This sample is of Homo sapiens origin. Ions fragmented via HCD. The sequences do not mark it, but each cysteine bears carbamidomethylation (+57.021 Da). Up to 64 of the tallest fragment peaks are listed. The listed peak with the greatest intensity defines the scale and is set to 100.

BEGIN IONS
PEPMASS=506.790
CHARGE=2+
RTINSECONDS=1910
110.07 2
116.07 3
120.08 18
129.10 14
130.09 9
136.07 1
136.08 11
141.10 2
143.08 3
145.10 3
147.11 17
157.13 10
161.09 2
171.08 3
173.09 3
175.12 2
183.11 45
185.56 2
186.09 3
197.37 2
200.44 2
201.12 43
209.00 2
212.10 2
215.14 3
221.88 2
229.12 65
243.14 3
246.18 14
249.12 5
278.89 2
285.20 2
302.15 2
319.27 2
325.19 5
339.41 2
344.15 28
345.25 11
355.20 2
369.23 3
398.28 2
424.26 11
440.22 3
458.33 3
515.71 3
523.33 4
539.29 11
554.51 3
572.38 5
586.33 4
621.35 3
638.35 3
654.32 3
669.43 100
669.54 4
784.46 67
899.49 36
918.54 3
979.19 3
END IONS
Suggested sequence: IDDPNLVVK
How sure: about even, 50%
Other candidates: LDDPNLVVK - about even, 50%
I/L variants: identical fragment masses.
Precursor neutral mass: 1011.565 Da
Ion assignments for the leading candidate:
ion	m/z
y1-H2O	129.10
y1-NH3	130.09
y1	147.11
a2	201.12
int. PN	212.10
b2	229.12
y2	246.18
int. PNL	325.19
b3	344.15
y3	345.25
int. PNLV	424.26
int. DPNL	440.22
y4	458.33
int. PNLVV	523.33
y5	572.38
y6	669.43
y7	784.46
y8	899.49